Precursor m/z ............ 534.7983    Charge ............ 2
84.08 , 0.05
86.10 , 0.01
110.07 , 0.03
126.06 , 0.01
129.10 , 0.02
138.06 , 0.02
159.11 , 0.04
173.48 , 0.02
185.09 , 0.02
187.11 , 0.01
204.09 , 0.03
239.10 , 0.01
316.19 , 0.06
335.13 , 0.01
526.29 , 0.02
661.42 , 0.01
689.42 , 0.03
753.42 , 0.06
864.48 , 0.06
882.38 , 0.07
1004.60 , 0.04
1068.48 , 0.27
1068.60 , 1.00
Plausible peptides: {"KM[Oxidation]LNIHPSL": "60%"}
Neutral mass: 1067.582 Da
Peak labels: y3 316.19 | b6 753.42 | p-NH3(2+) 526.29 | K-NH3 immonium 84.08 | L/I immonium 86.10 | H immonium 110.07

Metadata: The sample is from Homo sapiens. Sample details: run type: fraction series; strain: SK-N-MC expressing HLA-A*02:01; material: cells; health: Ewing sarcoma; treatment: untreated; extract: HLA class I peptides (bb7.2 immunoprecipitation); fraction: 1. Which protease was used? None; the peptides were measured undigested. The peptides were measured on Orbitrap Fusion.